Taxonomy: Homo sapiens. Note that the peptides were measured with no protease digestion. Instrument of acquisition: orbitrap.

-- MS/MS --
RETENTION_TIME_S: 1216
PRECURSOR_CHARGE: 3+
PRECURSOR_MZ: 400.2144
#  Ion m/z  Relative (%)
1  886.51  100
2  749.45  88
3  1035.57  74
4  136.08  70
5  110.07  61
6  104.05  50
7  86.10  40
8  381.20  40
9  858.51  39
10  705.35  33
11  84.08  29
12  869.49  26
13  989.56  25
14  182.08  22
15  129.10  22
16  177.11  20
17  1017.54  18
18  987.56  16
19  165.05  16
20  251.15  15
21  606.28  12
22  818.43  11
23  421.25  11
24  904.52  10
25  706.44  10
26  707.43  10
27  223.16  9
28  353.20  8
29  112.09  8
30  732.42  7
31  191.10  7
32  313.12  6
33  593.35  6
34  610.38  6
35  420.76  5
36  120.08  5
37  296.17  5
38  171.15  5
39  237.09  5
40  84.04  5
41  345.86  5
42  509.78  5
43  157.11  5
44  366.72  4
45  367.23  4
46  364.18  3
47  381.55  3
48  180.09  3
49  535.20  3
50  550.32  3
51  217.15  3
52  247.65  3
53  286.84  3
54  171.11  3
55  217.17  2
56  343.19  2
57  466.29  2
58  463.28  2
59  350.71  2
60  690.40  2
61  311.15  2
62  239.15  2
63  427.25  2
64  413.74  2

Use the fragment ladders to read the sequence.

Charge 3+ and m/z 400.2144 put the neutral mass of the precursor at 1197.621 Da.

y ions read from the C-terminal end; the starting point is water plus a proton (19.018):
y1 182.08: +163.06 = Y
y2 313.12: +131.04 = M
y4 606.28: +293.16 = a gap, perhaps H + R
y5 705.35: +99.07 = V
y6 818.43: +113.08 = L/I
Going from the last y ion to the whole peptide (MH+): 380.20 = residues left unassigned

b fragments, read from the N-terminus, starting with one proton (1.007):
b 381.20: +380.19 = residues left unassigned
b 593.35: +212.15 = a gap, perhaps L/I + V
b 749.45: +156.10 = R
b 886.51: +137.06 = H
b 1017.54: +131.03 = M
What remains between the final b ion and the whole peptide (MH+, less water)? 163.08 = Y

Sequence with mass gaps: <380.19>LVRHMY. L is written for L/I.

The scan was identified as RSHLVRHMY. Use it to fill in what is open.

RSH weighs 380.192, for the gap of 380.19.
The peptide's calculated mass is 1197.619 Da.

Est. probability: 99%
Peaks accounted for: 182.08 is y1+; 313.12 is y2+; 606.28 is y4+; 705.35 is y5+; 818.43 is y6+; 381.20 is b3+; 191.10 is b3++; 247.65 is b4++; 593.35 is b5+; 749.45 is b6+; 886.51 is b7+; 1017.54 is b8+; 364.18 is b3-NH3+; 732.42 is b6-NH3+; 366.72 is b6-NH3++; 869.49 is b7-NH3+; 353.20 is a3+; 858.51 is a7+; 989.56 is a8+; 223.16 is internal HL-CO; 251.15 is internal HL; 86.10 is Imm-L/I; 104.05 is Imm-M; 110.07 is Imm-H; 112.09 is Imm-R-NH3; 136.08 is Imm-Y